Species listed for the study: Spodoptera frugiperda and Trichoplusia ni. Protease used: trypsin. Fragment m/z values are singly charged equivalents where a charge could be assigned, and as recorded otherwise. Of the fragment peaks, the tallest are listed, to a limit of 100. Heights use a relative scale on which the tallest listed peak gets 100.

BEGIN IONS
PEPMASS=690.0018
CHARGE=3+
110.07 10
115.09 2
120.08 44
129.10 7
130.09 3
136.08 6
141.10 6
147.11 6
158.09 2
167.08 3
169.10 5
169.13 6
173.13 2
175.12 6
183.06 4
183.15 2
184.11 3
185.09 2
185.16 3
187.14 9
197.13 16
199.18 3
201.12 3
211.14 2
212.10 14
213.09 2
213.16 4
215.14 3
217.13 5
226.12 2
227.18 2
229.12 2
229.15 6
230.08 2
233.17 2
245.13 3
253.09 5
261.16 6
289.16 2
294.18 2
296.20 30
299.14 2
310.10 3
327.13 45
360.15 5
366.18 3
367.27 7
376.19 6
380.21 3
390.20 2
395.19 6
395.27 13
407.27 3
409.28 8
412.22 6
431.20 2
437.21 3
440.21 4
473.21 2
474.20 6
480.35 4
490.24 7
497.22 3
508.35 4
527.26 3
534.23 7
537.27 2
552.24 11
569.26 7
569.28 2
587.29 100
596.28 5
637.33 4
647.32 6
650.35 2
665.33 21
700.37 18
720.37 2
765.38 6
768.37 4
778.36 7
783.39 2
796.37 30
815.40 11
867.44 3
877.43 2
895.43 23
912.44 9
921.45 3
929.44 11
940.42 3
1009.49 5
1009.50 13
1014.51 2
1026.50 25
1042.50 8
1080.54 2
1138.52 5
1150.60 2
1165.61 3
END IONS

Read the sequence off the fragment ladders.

The precursor m/z of 690.0018 at charge 3+ translates to a neutral mass of 2066.984 Da.

The y-ion series, read from the C-terminus, with a start of 19.018 (water plus a proton):
y1 175.12: +156.10 = R
y(n) 289.16: +114.04 = maybe N, or G + G
y(n) 376.19: +87.03 = S
y(n) 490.24: +114.05 = N
y(n) 587.29: +97.05 = P
y(n) 700.37: +113.08 = L/I
y(n) 815.40: +115.03 = D
y(n) 929.44: +114.04 = N
y(n) 1026.50: +97.06 = P
Last y -> MH+ (whole peptide): 1041.49 = a stretch that the mass alone does not identify

b ions: N-terminus first, starting mass one proton (1.007):
b(n) 552.24: +551.23 = a stretch that the mass alone does not identify
b(n) 665.33: +113.09 = L/I
b(n) 796.37: +131.04 = M
b(n) 895.43: +99.06 = V
b(n) 1042.50: +147.07 = F

What the steps support is [551.23 Da]LMVFPNDLPNS[114.04 Da]R; they leave the rest open. L = Leu or Ile.

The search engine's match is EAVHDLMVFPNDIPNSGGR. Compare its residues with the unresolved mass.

551.23: EAVHD, 551.234 by calculation
114.04: GG, 114.043 by calculation
Calculated mass 2066.984 Da; observed 2066.984 Da.

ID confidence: 99%
Peak identities: 110.07: Imm-H | 120.08: Imm-F | 158.09: y1-NH3 | 175.12: y1 | 183.15: int(IP-CO) | 184.11: int(PN-CO) | 201.12: int(DL-CO) | 211.14: int(IP) | 212.10: int(PN) | 217.13: int(FP-CO) | 229.12: int(DL) | 230.08: int(ND) | 245.13: int(FP) | 253.09: int(HD) | 289.16: y3 | 299.14: int(PNS) | 327.13: int(PND) | 366.18: int(HDL) | 376.19: y4 | 412.22: int(IPNS) | 440.21: int(PNDI) | 473.21: y5-NH3 | 474.20: int(FPND) | 490.24: y5 | 497.22: int(HDLM) | 534.23: b5-H2O | 537.27: int(PNDIP) | 552.24: b5 | 569.28: y6-H2O | 587.29: y6 | 637.33: a6 | 647.32: b6-H2O | 665.33: b6 | 700.37: y7 | 768.37: a7 | 778.36: b7-H2O | 796.37: b7 | 815.40: y8 | 867.44: a8 | 877.43: b8-H2O | 895.43: b8 | 929.44: y9 | 1014.51: a9 | 1026.50: y10 | 1042.50: b9